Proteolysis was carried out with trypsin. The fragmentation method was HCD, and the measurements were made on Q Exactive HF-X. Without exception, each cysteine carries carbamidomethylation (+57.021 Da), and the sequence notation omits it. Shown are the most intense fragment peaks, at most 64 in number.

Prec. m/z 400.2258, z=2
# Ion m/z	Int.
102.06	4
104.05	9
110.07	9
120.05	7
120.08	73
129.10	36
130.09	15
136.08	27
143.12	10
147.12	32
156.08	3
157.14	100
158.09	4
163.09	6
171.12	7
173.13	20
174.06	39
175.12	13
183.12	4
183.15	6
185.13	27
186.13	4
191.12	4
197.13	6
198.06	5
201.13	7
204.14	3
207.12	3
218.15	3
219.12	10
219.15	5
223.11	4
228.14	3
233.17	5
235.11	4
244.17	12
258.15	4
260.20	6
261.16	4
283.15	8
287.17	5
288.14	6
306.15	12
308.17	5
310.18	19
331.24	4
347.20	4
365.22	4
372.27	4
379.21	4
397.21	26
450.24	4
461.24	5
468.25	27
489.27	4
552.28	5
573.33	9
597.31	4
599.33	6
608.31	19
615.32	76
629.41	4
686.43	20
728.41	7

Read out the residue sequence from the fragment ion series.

A precursor at m/z 400.2258 with charge 2+ means a neutral mass of 798.437 Da.

y series, read from the C-terminus, starting from water plus a proton (19.018):
y1 147.12: +128.10 = K
y2 310.18: +163.06 = Y
y3 397.21: +87.03 = S
y4 468.25: +71.04 = A
y5 615.32: +147.07 = F
y6 728.41: +113.09 = L/I
From the last y ion up to MH+: 71.03 = A

The peptide assignment is ALFASYK, for which the calculated mass is 798.428 Da. These steps cannot tell L from I.

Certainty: 99%
Peak labels:
120.08,immonium F
129.10,y1-H2O
130.09,y1-NH3
136.08,immonium Y
147.12,y1
157.14,a2
185.13,b2
191.12,int. FA-CO
219.12,int. FA
233.17,int. LF-CO
261.16,int. LF
288.14,int. FAS-H2O
306.15,int. FAS
308.17,y5^2+
310.18,y2
379.21,y3-H2O
397.21,y3
450.24,y4-H2O
468.25,y4
597.31,y5-H2O
615.32,y5
728.41,y6